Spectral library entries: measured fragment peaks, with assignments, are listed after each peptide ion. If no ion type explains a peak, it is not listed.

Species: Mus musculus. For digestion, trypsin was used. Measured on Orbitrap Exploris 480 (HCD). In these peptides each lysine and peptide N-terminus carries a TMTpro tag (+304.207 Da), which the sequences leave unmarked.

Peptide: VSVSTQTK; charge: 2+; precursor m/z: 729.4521
305.216 61 intact tag
376.290 43 a1
404.286 100 b1
451.323 55 y1
491.319 64 b2
552.372 66 y2
562.394 18 a3
572.378 18 b3-H2O
590.388 45 b3
663.404 10 y3-NH3
677.421 42 b4
680.432 29 y3
760.459 12 b5-H2O
778.470 25 b5
781.480 38 y4
868.513 63 y5
888.518 13 b6-H2O
906.529 38 b6
967.582 17 y6
1007.577 30 b7
1036.604 10 y7-H2O
1054.615 79 y7
Confidence: confident

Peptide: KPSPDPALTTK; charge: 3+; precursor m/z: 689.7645
169.098 8 int. PA
282.183 5 int. PAL
305.216 17 intact tag
369.264 20 b1(2+)
397.175 6 int. PSPD
451.323 23 y1
461.308 12 b3(2+)
552.372 29 y2
567.349 100 b5(2+)
651.394 21 b7(2+)
653.420 41 y3
707.936 7 b8(2+)
709.527 7 a1
737.521 32 b1
766.506 20 y4
837.545 6 y5
921.609 6 b3
934.597 77 y6
1133.690 12 b5
1146.678 13 y8
1330.765 20 y10
Confidence: confident

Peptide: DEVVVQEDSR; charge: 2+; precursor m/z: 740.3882
158.093 7 y1-NH3
175.120 18 y1
245.126 7 y2-NH3
262.153 100 y2
305.217 3 intact tag
377.181 8 y3
420.244 10 b1
521.293 3 a2
549.287 10 b2
617.257 3 y5-NH3
620.361 4 a3
634.283 4 y5
648.356 25 b3
719.431 4 a4
733.351 4 y6
747.426 24 b4
832.423 5 y7
846.495 11 b5
931.489 7 y8
974.554 4 b6
1060.534 27 y9
1103.599 4 b7
1218.625 10 b8
Confidence: confident

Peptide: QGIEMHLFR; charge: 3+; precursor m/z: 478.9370
120.082 23 imm F
158.094 10 y1-NH3
175.120 41 y1
223.157 15 int. HL-CO
251.152 17 int. HL
269.109 9 int. MH
286.671 26 y4(2+)
305.163 12 y2-NH3
305.216 27 intact tag
322.189 29 y2
380.141 9 int. EMH-H2O
382.194 7 int. MHL
398.152 9 int. EMH
405.280 7 a1
418.248 9 y3-NH3
433.276 29 b1
435.275 54 y3
490.298 100 b2
555.308 7 y4-NH3
572.334 56 y4
575.387 12 a3
603.383 28 b3
703.375 40 y5
732.426 51 b4
814.406 6 y6-H2O
832.418 41 y6
945.504 5 y7
1002.525 22 y8
Confidence: confident

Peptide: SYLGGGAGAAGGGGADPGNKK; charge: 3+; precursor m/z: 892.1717
305.216 17 intact tag
392.249 20 b1
451.323 24 y1
555.314 20 b2
576.378 100 y5(2+)
668.398 20 b3
725.421 8 b4
782.443 8 b5
783.453 9 y11(2+)
839.461 15 b6
874.486 8 y14-NH3(2+)
910.502 13 b7
967.524 17 b8
1010.569 8 a9
1038.560 21 b9
1109.597 16 b10
1151.747 41 y5
1523.750 44 b16
Confidence: confident